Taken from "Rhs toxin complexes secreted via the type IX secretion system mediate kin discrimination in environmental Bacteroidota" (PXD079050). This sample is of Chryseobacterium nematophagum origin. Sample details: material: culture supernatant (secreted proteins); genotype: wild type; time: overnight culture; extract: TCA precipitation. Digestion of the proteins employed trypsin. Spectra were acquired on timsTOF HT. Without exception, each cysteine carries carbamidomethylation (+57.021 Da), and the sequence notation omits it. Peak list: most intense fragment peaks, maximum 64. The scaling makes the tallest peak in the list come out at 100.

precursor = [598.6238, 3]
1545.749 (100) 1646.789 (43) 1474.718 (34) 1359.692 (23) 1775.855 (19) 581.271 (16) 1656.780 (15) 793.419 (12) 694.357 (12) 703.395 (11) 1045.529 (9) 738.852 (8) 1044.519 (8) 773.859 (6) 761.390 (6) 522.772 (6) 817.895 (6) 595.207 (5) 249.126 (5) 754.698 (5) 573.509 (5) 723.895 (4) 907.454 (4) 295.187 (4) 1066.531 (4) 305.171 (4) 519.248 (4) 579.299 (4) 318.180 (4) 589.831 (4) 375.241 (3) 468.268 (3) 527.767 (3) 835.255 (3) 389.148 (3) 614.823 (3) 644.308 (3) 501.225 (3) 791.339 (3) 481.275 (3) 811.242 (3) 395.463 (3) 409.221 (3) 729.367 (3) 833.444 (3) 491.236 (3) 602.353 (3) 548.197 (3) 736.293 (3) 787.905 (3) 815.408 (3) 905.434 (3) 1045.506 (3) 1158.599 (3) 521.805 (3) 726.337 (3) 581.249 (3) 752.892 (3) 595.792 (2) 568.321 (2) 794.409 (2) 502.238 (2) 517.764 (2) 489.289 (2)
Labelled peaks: 409.221 -> y3, 581.271 -> y5, 694.357 -> y6, 793.419 -> y7, 907.454 -> y8, 1044.519 -> y9, 522.772 -> y9++, 579.299 -> y10++, 614.823 -> y11++, 1359.692 -> y12, 1474.718 -> y13, 1545.749 -> y14, 1646.789 -> y15, 249.126 -> b2, 501.225 -> b9++, 389.148 -> internal ADMA, 1045.529 -> y9 iso1
Top candidate: FTADMAIHNVIGDSFR [0.99]
Modified residues: none | Chemical formula: C79H120N22O24S | Calculated monoisotopic mass: 1792.8567 Da | Precursor mass error: -3.9 ppm | Bonds covered: 12 of 15 | Protein: Urocanate hydratase (hutU, A0A3M7TKG7) | Location: 559-574 | Observed mass: 1792.850 Da